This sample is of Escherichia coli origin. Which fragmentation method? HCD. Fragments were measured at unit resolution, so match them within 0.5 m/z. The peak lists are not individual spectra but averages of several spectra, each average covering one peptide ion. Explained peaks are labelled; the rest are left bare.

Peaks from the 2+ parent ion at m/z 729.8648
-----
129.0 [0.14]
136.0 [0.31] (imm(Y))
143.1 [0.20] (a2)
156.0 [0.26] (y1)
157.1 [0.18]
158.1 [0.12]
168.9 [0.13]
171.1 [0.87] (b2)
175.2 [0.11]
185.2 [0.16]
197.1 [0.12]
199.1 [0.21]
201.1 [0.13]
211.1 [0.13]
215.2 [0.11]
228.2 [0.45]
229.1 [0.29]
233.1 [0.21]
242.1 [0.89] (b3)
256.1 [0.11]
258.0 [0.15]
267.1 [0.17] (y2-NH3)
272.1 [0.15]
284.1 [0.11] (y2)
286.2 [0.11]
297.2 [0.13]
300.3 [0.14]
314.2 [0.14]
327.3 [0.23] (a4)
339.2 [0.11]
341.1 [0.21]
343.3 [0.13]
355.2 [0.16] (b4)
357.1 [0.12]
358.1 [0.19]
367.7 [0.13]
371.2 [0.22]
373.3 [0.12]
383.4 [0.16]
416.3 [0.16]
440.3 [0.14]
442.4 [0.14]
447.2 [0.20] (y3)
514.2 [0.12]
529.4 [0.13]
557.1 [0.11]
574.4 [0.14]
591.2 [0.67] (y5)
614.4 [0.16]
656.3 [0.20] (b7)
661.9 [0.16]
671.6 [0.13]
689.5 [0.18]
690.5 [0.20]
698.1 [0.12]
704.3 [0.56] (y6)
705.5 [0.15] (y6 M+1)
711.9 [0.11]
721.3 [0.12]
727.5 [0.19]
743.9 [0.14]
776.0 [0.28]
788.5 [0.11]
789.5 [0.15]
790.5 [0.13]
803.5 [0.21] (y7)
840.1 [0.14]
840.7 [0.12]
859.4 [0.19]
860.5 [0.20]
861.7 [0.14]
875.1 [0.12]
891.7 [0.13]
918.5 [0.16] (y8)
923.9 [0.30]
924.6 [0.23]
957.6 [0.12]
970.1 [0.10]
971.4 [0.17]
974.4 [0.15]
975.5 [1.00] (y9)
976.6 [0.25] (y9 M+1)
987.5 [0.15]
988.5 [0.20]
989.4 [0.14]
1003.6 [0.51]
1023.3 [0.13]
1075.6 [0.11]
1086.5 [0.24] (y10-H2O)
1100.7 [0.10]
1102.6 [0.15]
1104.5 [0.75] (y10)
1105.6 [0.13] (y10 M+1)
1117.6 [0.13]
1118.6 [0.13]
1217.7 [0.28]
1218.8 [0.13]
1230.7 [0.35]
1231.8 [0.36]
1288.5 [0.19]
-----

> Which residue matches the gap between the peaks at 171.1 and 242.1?
The spacing comes out at 71.0. That corresponds to alanine (A), residue mass 71.0.

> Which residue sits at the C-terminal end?
H, that is, histidine.

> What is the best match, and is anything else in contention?
1. VAALEGDVLGSYQH (firm)